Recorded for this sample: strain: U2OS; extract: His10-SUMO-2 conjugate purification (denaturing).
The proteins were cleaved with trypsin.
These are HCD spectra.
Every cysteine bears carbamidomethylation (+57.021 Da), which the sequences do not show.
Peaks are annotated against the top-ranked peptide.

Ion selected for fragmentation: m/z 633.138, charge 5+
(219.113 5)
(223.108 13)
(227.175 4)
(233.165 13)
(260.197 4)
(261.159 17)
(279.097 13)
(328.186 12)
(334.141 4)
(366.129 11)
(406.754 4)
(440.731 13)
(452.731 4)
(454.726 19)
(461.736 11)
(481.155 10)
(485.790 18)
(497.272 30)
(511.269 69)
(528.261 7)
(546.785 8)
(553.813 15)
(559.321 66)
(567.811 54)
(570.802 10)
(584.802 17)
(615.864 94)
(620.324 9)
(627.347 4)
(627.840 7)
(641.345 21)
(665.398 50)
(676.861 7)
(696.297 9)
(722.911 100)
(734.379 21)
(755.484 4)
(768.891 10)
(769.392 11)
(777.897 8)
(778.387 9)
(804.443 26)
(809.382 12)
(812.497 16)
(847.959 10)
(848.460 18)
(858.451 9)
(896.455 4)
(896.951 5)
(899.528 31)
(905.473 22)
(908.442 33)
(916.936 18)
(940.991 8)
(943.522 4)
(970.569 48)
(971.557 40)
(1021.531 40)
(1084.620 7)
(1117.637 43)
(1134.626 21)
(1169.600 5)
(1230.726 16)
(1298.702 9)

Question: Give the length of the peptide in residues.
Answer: 28 residues.

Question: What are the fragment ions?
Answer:
m/z 260.197: y2 +LK
m/z 755.484: y6
m/z 812.497: y7 +G
m/z 406.754: y7^2+
m/z 899.528: y8 +S
m/z 970.569: y9 +A
m/z 485.790: y9^2+
m/z 1117.637: y10 +F
m/z 559.321: y10^2+
m/z 1230.726: y11 +L
m/z 615.864: y11^2+
m/z 665.398: y12^2+ +V
m/z 722.911: y13^2+ +D
m/z 804.443: y14^2+ +Y
m/z 847.959: y15^2+ +S
m/z 905.473: y16^2+ +D
m/z 940.991: y17^2+ +A
m/z 696.297: b6
m/z 809.382: b7 +L
m/z 908.442: b8 +V
m/z 454.726: b8^2+
m/z 1021.531: b9 +I
m/z 511.269: b9^2+
m/z 1134.626: b10 +L
m/z 567.811: b10^2+
m/z 641.345: b11^2+ +F
m/z 676.861: b12^2+ +A
m/z 734.379: b13^2+ +D
m/z 777.897: b14^2+ +S
m/z 916.936: b16^2+ +YD
m/z 896.951: y16-NH3^2+
m/z 768.891: b14-H2O^2+
m/z 219.113: int. FA
m/z 227.175: int. IL
m/z 233.165: int. LF-CO
m/z 261.159: int. LF
m/z 279.097: int. YD
m/z 328.186: int. DLV
m/z 334.141: int. FAD
m/z 366.129: int. DSY
m/z 481.155: int. DSYD
m/z 769.392: b14-H2O^2+ M+1
m/z 848.460: y15^2+ M+1

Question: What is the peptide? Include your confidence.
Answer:
1. HADKEDLVILFADSYDVLFASGPRELLK (confidence 99%)

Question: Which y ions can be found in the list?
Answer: y2, y6, y7, y8, y9, y10, y11, y12, y13, y14, y15, y16 and y17.

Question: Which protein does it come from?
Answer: Procollagen-lysine,2-oxoglutarate 5-dioxygenase 1 (PLOD1, Q02809), residues 88 to 115.

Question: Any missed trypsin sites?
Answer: Total missed: 2 (after K4 and R24).

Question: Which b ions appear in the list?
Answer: b6, b7, b8, b9, b10, b11, b12, b13, b14 and b16.